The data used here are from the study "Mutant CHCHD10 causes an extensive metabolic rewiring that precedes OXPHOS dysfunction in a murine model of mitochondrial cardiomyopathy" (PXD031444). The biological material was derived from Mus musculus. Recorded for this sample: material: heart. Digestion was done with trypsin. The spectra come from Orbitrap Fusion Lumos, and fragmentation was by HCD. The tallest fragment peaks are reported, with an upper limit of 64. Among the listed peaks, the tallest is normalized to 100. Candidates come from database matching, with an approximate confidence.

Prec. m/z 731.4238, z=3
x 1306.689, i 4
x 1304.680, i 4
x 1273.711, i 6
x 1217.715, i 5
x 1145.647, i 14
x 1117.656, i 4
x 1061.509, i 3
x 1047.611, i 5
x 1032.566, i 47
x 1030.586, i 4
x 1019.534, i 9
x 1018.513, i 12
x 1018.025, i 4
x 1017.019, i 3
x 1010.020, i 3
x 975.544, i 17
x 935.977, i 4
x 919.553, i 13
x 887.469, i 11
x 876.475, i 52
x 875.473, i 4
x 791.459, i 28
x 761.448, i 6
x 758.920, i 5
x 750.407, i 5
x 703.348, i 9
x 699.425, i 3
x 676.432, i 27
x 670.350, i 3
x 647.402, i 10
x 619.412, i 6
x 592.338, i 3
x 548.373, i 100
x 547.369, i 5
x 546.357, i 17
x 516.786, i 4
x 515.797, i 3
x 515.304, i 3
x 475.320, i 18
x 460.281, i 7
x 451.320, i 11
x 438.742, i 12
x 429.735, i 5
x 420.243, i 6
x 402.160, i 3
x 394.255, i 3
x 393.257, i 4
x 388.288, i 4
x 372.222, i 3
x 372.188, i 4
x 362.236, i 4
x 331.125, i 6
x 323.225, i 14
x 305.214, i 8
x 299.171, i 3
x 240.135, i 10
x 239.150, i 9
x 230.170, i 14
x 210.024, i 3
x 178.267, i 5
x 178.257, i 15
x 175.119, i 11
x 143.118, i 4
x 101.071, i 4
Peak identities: 548.37: y2; 791.46: y5; 676.43: y4; 451.32: y1; 305.21: whole tag; 331.13: TND internal; 619.41: y3; 758.92: b12^2; 750.41: b12-17^2; 101.07: imm(Q); 143.12: a2; 299.17: GIQ internal; 402.16: ATND internal
Proposed peptides:
  GIATNDVGIQK[TMTpro]DGAPK[TMTpro] 0.85
Modified residues: a TMTpro tag on K11 and a TMTpro tag on K16 | Calculated mass: 2191.2458 Da | Explained intensity: 32% | Bond coverage: 5 of 15 | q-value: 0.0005 | Protein match: Electron transfer flavoprotein-ubiquinone oxidoreductase, mitochondrial (Etfdh, Q921G7) | Precursor neutral mass: 2191.250 Da